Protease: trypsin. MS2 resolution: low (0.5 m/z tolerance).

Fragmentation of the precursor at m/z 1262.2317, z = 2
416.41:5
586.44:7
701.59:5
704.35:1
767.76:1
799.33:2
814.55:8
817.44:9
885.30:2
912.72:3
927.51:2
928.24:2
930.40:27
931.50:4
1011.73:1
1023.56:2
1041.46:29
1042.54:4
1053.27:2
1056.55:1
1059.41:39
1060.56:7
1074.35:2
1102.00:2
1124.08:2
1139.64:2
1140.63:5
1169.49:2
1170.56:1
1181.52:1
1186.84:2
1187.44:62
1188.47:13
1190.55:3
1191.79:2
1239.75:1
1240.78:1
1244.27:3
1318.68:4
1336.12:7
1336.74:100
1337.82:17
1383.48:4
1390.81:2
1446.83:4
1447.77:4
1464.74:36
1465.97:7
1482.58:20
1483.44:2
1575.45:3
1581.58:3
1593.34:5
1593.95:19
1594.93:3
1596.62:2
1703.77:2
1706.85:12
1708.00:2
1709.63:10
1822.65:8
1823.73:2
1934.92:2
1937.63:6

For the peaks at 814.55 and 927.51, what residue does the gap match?
The gap comes to 112.96. The residue that fits is leucine or isoleucine (L/I), residue mass 113.08.

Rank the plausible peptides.
- IYQLADLLEQPVVNILDGLGIVK (99%)

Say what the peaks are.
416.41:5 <?>
586.44:7 <y(6)>
701.59:5 <?>
704.35:1 <?>
767.76:1 <?>
799.33:2 <b(7)-H2O>
814.55:8 <y(8)>
817.44:9 <b(7)>
885.30:2 <?>
912.72:3 <?>
927.51:2 <y(9)>
928.24:2 <?>
930.40:27 <b(8)>
931.50:4 <b(8) M+1>
1011.73:1 <?>
1023.56:2 <?>
1041.46:29 <y(10) or b(9)-H2O>
1042.54:4 <?>
1053.27:2 <?>
1056.55:1 <?>
1059.41:39 <b(9)>
1060.56:7 <b(9) M+1>
1074.35:2 <?>
1102.00:2 <?>
1124.08:2 <y(21)²⁺>
1139.64:2 <?>
1140.63:5 <y(11)>
1169.49:2 <b(10)-H2O>
1170.56:1 <?>
1181.52:1 <?>
1186.84:2 <?>
1187.44:62 <b(10)>
1188.47:13 <b(10) M+1>
1190.55:3 <?>
1191.79:2 <?>
1239.75:1 <?>
1240.78:1 <?>
1244.27:3 <?>
1318.68:4 <y(13)-H2O>
1336.12:7 <?>
1336.74:100 <y(13)>
1337.82:17 <y(13) M+1>
1383.48:4 <b(12)>
1390.81:2 <?>
1446.83:4 <y(14)-H2O>
1447.77:4 <?>
1464.74:36 <y(14)>
1465.97:7 <?>
1482.58:20 <b(13)>
1483.44:2 <b(13) M+1>
1575.45:3 <?>
1581.58:3 <?>
1593.34:5 <?>
1593.95:19 <y(15)>
1594.93:3 <y(15) M+1>
1596.62:2 <?>
1703.77:2 <?>
1706.85:12 <y(16)>
1708.00:2 <y(16) M+1>
1709.63:10 <b(15)>
1822.65:8 <?>
1823.73:2 <?>
1934.92:2 <?>
1937.63:6 <?>

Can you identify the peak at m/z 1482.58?
m/z 1482.58: b(13), the first 13 residues (IYQLADLLEQPVV), charge 1+.

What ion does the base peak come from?
The peak at m/z 1336.74 is y(13): the last 13 residues (PVVNILDGLGIVK), charge 1+.

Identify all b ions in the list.
b7, b8, b9, b10, b12, b13 and b15.

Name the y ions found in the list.
y6, y8, y9, y11, y13, y14, y15, y16 and y21.